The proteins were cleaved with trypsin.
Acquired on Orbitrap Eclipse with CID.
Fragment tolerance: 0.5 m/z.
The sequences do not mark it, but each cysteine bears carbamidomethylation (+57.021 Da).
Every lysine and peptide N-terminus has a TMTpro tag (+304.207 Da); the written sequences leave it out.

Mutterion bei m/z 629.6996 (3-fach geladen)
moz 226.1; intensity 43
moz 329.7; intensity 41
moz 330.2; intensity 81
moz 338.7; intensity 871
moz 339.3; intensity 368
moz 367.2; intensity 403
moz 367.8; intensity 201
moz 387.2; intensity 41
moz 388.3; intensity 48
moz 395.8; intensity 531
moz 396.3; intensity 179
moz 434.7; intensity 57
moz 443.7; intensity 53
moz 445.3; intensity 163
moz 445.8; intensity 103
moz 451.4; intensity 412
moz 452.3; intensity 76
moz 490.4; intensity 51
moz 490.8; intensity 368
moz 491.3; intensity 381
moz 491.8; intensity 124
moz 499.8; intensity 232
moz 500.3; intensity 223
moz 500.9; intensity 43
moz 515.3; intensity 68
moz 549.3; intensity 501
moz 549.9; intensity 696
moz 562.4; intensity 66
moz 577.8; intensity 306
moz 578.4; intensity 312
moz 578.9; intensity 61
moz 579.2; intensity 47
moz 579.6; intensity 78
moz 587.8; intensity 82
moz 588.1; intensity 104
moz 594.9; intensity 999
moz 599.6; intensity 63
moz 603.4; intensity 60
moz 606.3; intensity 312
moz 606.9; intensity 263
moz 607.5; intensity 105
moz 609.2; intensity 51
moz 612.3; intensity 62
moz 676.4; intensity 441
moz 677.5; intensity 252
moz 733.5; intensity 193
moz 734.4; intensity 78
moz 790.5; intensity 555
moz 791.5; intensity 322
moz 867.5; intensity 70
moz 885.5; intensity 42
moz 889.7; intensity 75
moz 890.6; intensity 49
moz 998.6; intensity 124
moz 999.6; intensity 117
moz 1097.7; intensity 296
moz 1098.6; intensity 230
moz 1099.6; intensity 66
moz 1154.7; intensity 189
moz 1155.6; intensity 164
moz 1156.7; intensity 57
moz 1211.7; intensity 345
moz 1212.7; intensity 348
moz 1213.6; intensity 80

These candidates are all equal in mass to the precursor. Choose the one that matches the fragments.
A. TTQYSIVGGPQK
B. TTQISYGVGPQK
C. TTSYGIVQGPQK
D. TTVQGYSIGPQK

Best fit: A

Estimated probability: 99%
Matched peaks:
y1: 451.4
y1++: 226.1
y3: 676.4
y3++: 338.7
y4: 733.5
y4++: 367.2
y5: 790.5
y5++: 395.8
y6: 889.7
y6++: 445.3
b5: 885.5
b6: 998.6
b6++: 499.8
b7: 1097.7
b7++: 549.3
b8: 1154.7
b8++: 577.8
b9: 1211.7
b9++: 606.3
y2-NH3: 562.4
b5-H2O: 867.5
b6-H2O++: 490.8
y1 13C: 452.3
y3 13C: 677.5
y4 13C: 734.4
y5 13C: 791.5
y6 13C: 890.6
b7 13C: 1098.6
b8 13C: 1155.6